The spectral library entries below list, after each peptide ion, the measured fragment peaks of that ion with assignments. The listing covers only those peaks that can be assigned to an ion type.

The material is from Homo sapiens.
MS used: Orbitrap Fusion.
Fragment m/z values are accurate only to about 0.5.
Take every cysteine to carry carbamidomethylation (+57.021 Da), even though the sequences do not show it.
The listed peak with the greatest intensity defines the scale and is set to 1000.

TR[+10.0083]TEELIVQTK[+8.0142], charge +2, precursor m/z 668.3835
[
1181.56, int 116 = b10
1081.51, int 214 = b9+i
1080.55, int 419 = b9
953.47, int 346 = b8+i
952.48, int 677 = b8
854.49, int 439 = b7+i
853.47, int 1000 = b7
835.39, int 79 = b7-H2O
741.32, int 181 = b6+i
740.36, int 682 = b6
722.39, int 101 = b6-H2O
659.56, int 228 = parent-H2O²⁺
628.17, int 82 = b5+i
627.32, int 238 = b5
596.36, int 88 = y5
483.31, int 213 = y4
384.24, int 210 = y3
367.17, int 339 = y3-NH3
366.19, int 233 = y3-H2O
341.11, int 222 = a3
256.16, int 544 = y2
251.08, int 80 = b2-NH3
238.13, int 148 = y2-H2O
155.12, int 323 = y1
137.14, int 466 = y1-H2O
]
Probability correct: 0.99

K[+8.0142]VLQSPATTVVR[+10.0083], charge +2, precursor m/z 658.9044
[
1181.66, int 219 = y11+i
1180.63, int 289 = y11
1082.53, int 677 = y10+i
1081.61, int 1000 = y10
969.50, int 379 = y9+i
968.49, int 651 = y9
952.39, int 106 = y9-NH3+i
951.45, int 145 = y9-NH3
950.48, int 92 = y9-H2O
841.47, int 405 = y8+i
840.42, int 937 = y8
822.36, int 73 = y8-H2O
754.39, int 321 = y7+i
753.43, int 829 = y7
733.27, int 73 = b7+i
732.31, int 210 = b7
656.36, int 67 = y6
650.13, int 197 = parent-H2O²⁺
564.41, int 54 = b5
546.28, int 61 = b5-H2O
484.28, int 65 = y4
477.25, int 53 = b4
459.19, int 102 = b4-H2O
383.26, int 54 = y3
377.37, int 59 = y7²⁺
365.24, int 53 = y3-H2O
349.24, int 113 = b3
331.23, int 177 = b3-H2O
321.27, int 100 = a3
284.23, int 60 = y2
267.08, int 208 = y2-NH3
266.10, int 57 = y2-H2O
236.17, int 106 = b2
218.12, int 178 = b2-H2O
208.22, int 98 = a2
185.10, int 337 = y1
167.06, int 56 = y1-H2O
]
Probability correct: 0.99

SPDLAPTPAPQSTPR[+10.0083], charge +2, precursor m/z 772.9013
[
1133.46, int 103 = y11+i
1132.54, int 170 = y11
1062.49, int 434 = y10+i
1061.48, int 1000 = y10
964.47, int 64 = y9
864.45, int 91 = y8+i
863.42, int 219 = y8
695.28, int 98 = y6
484.20, int 112 = b5
466.20, int 100 = b5-H2O
456.21, int 118 = a5
413.21, int 166 = b4
385.12, int 120 = a4
300.05, int 323 = b3
282.08, int 105 = y2 or b3-H2O
272.11, int 54 = a3
185.08, int 203 = y1 or b2
157.05, int 74 = a2
]
Probability correct: 0.99

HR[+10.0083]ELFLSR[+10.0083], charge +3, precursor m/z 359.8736
[
693.31, int 38 = b5
645.38, int 42 = y5
546.30, int 128 = b4
533.28, int 38 = y4+i
532.30, int 183 = y4
433.22, int 199 = b3
415.20, int 83 = b3-H2O
405.20, int 83 = a3
386.18, int 38 = y3+i
385.23, int 349 = y3
367.19, int 122 = y3-H2O
304.13, int 216 = b2
286.15, int 120 = b2-H2O
273.71, int 106 = b4²⁺
272.12, int 331 = y2
254.12, int 242 = y2-H2O
217.18, int 408 = b3²⁺
185.13, int 376 = y1
167.06, int 207 = y1-H2O
120.10, int 1000 = Imm-F
110.10, int 504 = Imm-H
]
Probability correct: 0.99

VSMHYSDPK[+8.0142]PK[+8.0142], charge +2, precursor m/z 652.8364
[
1054.52, int 23 = b9+i
1053.48, int 50 = b9
988.45, int 32 = y8+i
987.45, int 61 = y8
851.48, int 57 = y7+i
850.46, int 138 = y7
821.30, int 177 = b7+i
820.31, int 358 = b7
803.30, int 42 = b7-H2O+i
802.33, int 83 = b7-H2O
706.28, int 22 = b6+i
705.27, int 55 = b6
669.45, int 22 = y6-H2O
618.29, int 128 = b5
590.28, int 89 = a5
486.19, int 79 = y4+i
485.32, int 489 = y4
456.15, int 47 = b4+i
455.22, int 151 = b4
427.17, int 155 = a4
388.24, int 47 = y3
252.15, int 1000 = y2
234.19, int 384 = y2-H2O
187.05, int 46 = b2
159.10, int 28 = a2
155.12, int 119 = y1
137.09, int 263 = y1-H2O
136.07, int 28 = Imm-Y
]
Probability correct: 0.99

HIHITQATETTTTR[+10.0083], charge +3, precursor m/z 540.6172
[
1019.48, int 59 = y9+i
1018.43, int 94 = y9
1001.42, int 104 = y9-NH3
891.42, int 151 = y8+i
890.42, int 370 = y8
884.45, int 57 = b8-H2O
872.42, int 94 = y8-H2O
820.35, int 220 = y7+i
819.40, int 615 = y7
801.39, int 173 = b7
730.36, int 85 = b6
719.35, int 192 = y6+i
718.37, int 588 = y6
712.32, int 50 = b6-H2O
700.33, int 167 = y6-H2O
602.34, int 148 = b5
590.28, int 219 = y5+i
589.31, int 1000 = y5
585.34, int 118 = b5-H2O+i
584.31, int 279 = b5-H2O
571.31, int 105 = y5-H2O
489.24, int 78 = y4+i
488.26, int 371 = y4
470.23, int 84 = y4-H2O
451.80, int 88 = b8²⁺
401.37, int 287 = b7²⁺ or y7-H2O²⁺
392.30, int 359 = b7-H2O²⁺
389.16, int 93 = b3+i
388.20, int 401 = b3
387.25, int 258 = y3
370.22, int 707 = b3-H2O or y3-NH3
365.78, int 518 = b6²⁺
301.44, int 385 = b8³⁺ or b5²⁺
286.19, int 138 = y2
251.18, int 459 = b2
223.15, int 391 = a2
185.11, int 312 = y1
167.08, int 81 = y1-H2O
]
Probability correct: 0.99